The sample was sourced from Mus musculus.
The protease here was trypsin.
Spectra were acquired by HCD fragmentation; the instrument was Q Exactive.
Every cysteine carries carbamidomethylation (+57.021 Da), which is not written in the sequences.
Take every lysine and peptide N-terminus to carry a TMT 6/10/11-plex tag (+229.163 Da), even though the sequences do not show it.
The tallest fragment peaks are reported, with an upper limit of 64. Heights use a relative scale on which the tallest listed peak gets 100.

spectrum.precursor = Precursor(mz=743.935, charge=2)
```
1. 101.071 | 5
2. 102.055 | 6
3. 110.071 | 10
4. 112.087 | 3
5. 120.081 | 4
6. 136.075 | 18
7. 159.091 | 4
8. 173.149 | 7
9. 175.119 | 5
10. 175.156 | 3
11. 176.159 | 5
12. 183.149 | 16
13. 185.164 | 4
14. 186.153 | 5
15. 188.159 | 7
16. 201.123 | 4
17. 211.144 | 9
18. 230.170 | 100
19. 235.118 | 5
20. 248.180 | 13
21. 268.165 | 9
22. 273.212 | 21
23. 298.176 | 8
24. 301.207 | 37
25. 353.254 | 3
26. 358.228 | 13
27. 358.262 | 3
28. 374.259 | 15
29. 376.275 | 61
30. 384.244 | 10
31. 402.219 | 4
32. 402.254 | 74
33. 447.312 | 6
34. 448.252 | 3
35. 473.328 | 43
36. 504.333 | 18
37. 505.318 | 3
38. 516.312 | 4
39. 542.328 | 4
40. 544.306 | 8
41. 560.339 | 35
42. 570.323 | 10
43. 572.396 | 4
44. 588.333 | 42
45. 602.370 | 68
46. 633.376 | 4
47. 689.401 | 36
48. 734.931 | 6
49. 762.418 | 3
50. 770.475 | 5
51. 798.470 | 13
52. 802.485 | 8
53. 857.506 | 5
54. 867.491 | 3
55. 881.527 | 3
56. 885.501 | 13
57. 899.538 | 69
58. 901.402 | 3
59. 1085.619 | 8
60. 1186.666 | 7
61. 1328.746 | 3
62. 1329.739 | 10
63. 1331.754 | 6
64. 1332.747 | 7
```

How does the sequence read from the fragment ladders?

Given a precursor m/z of 743.935 and a charge of 2+, the neutral mass equals 1485.855 Da.

y-ion series, C-terminus onward, starting at 19.018 (water plus a proton):
y1 376.275: +357.257 = K(+229.16)
y2 505.318: +129.043 = E
y3 602.370: +97.052 = P
y4 689.401: +87.031 = S
y5 802.485: +113.084 = L/I
y6 899.538: +97.053 = P
y7 1085.619: +186.081 = W
y8 1186.666: +101.047 = T
Going from the last y ion to the whole peptide (MH+): 300.20 = A with the terminal +229.16

b ions: N-terminus first, starting mass one proton (1.007):
b1 301.207: +300.200 = A with the terminal +229.16
b2 402.254: +101.047 = T
b3 588.333: +186.079 = W
b5 798.470: +210.137 = a gap that fits L/I + P (order open)
b6 885.501: +87.031 = S
What remains between the final b ion and the whole peptide (MH+, less water)? 583.35 = a gap of unknown composition

ATWPLSPEK matches; calculated mass 1485.860 Da. The masses do not tell L from I, so that choice is not read from the ladders.

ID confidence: 0.99
Ions assigned: immonium E (102.055); immonium W (159.091); internal PL-CO (183.149); internal LS (201.123); internal PL (211.144); tag ion (230.170); a1 (273.212); internal PLS (298.176); b1 (301.207); y1-H2O (358.262); a2 (374.259); y1 (376.275); b2-H2O (384.244); b2 (402.254); y2 (505.318); a3 (560.339); b3-H2O (570.323); b3 (588.333); y3 (602.370); y4 (689.401); precursor-H2O²⁺ (734.931); a5 (770.475); b5 (798.470); y5 (802.485); a6 (857.506); b6-H2O (867.491); y6-H2O (881.527); b6 (885.501); y6 (899.538); y7 (1085.619); y8 (1186.666)